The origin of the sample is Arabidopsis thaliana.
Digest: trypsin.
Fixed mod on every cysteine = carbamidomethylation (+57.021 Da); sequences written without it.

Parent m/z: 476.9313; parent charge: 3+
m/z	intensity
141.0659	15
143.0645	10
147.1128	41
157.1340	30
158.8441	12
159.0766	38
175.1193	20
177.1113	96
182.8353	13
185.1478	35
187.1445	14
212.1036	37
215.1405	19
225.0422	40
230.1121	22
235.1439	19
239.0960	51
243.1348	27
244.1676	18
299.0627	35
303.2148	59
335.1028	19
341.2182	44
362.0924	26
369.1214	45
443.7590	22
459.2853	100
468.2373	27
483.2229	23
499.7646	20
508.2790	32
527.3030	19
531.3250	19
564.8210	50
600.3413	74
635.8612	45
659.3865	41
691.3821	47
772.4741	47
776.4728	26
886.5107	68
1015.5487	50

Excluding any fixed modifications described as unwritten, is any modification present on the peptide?
No, there is none to report.

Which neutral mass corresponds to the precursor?
The calculation (m/z − 1.00728) × 3 returns 1427.772 Da.

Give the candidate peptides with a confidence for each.
- ASAALENLQLDRK - 99%

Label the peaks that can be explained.
  141.0659 b2-H2O
  147.1128 y1
  159.0766 b2
  212.1036 b3-H2O
  215.1405 internal-LE-CO
  230.1121 b3
  243.1348 internal-LE
  303.2148 y2
  443.7590 y7(2+)
  499.7646 y8-NH3(2+)
  508.2790 y8(2+)
  531.3250 y4
  564.8210 y9(2+)
  600.3413 y10(2+)
  635.8612 y11(2+)
  659.3865 y5
  772.4741 y6
  886.5107 y7
  1015.5487 y8

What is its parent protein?
Protein TONNEAU 1a (TON1A, Q9FQ25), residues 226 to 238 (not unique: other genes encoding it, 3).